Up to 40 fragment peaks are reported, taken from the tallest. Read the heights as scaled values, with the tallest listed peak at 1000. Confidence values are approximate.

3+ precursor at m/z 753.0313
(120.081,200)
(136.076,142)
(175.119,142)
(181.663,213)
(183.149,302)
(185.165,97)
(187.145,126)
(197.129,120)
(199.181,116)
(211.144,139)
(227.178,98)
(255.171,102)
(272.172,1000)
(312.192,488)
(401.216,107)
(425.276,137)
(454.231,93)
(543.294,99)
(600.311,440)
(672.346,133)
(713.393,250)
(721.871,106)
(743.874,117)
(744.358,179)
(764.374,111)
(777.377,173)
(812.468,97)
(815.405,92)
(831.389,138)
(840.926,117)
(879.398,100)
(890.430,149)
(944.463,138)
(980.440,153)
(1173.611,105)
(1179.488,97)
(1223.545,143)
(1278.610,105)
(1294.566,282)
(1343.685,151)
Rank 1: [+42.0106]-VIGLSTGSDDDDVEVIGGVDPR, probable, 90%
Intensity explained: 40%
Backbone bonds with an ion: 9 of 21
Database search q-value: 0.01
Protein: Bacterial proteasome activator (bpa, P9WKX3)
Protein positions: 2-23
Residues the ladder does not order: V1-I2, S5-E14, G18-D20
Peaks accounted for: y1 (175.119) | a2 (227.178) | b2 (255.171) | y2 (272.172) | b3 (312.192) | b4 (425.276) | y5 (543.294) | y6 (600.311) | y7 (713.393) | y8 (812.468)

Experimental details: Origin (species): Mycobacterium tuberculosis H37Rv. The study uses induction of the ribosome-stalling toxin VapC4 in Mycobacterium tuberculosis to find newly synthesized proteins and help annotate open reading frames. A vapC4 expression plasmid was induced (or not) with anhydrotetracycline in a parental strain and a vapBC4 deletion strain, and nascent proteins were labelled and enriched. The proteins underwent trypsin digestion. These spectra were measured on Orbitrap Eclipse.